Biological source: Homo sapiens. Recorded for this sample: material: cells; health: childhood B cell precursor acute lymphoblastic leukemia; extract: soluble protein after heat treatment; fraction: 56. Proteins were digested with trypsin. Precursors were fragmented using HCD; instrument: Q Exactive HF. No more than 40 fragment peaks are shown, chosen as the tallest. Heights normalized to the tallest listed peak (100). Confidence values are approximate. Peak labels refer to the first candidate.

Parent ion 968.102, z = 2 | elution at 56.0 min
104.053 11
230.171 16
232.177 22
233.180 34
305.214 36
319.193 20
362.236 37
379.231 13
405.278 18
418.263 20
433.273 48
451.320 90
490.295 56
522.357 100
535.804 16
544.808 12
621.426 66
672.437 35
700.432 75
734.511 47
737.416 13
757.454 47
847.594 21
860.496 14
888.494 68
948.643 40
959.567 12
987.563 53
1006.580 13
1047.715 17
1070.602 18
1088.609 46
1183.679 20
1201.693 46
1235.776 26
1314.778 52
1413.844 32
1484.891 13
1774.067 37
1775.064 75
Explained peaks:
Imm-M 104.053
tag ion 305.214
b1 362.236
a2 405.278
b2 433.273
y1 451.320
b3 490.295
y2 522.357
y3 621.426
a5 672.437
b5 700.432
y4 734.511
b6 757.454
y5 847.594
a7 860.496
b7 888.494
y6 948.643
a8 959.567
b8 987.563
y7 1047.715
b9-H2O 1070.602
b9 1088.609
b10-H2O 1183.679
b10 1201.693
y9 1235.776
b11 1314.778
b12 1413.844
b13 1484.891
Interpretation: (+304.21)-GAGPIGMVTLLVAK(+304.21) 99%
Elemental formula: C76[13C]14H157N17[15N]4O22S; Intensity explained: 80%; Cleavages seen: 12 of 13; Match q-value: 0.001; From protein: Sorbitol dehydrogenase (SORD, Q00796); Species: Homo sapiens; Neutral mass: 1934.189 Da; Specificity: one end was not made by the enzyme